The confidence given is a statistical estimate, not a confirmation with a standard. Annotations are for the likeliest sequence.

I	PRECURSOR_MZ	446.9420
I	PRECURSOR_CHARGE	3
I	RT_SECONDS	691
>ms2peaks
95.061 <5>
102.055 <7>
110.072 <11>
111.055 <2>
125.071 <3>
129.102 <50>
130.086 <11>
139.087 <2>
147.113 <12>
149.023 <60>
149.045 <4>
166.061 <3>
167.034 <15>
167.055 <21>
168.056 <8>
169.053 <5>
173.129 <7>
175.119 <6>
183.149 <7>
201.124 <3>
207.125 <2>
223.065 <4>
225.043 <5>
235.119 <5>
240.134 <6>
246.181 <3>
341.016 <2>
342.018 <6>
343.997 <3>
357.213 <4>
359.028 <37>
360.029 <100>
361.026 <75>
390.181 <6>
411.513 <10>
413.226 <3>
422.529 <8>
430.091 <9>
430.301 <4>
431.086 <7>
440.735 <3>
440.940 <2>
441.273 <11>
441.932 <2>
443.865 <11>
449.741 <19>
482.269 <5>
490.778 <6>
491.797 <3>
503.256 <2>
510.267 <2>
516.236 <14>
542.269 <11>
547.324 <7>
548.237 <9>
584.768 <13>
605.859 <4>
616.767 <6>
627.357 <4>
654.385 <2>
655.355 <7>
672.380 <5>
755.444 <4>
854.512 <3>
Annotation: 102.055 -> Imm-E; 110.072 -> Imm-H; 129.102 -> y1-H2O+; 130.086 -> y1-NH3+; 147.113 -> y1+; 246.181 -> y2+; 357.213 -> b3+; 430.301 -> y4+; 440.940 -> p-H2O+++; 482.269 -> b9-NH3++; 490.778 -> b9++; 547.324 -> b10++; 605.859 -> y11++; 654.385 -> y6+; 755.444 -> y7+; 854.512 -> y8+
Assignment: KVEKVTSHAIVK, 90%
Precursor error: +0.8 ppm
Bonds covered: 9 of 11
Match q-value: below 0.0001
Observed mass: 1337.804 Da
Residues whose order the peaks leave open: V2-E3, S7-H8

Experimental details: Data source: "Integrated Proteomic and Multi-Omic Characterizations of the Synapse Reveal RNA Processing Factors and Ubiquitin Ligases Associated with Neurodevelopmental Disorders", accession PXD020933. Species in the dataset: Homo sapiens and Mus musculus. Sample details: strain: hiPSC-derived induced neurons; material: induced neurons; time: 3 weeks; extract: postsynaptic density fraction. The enzyme used for digestion was trypsin. The spectra come from Q Exactive, and fragmentation was by HCD.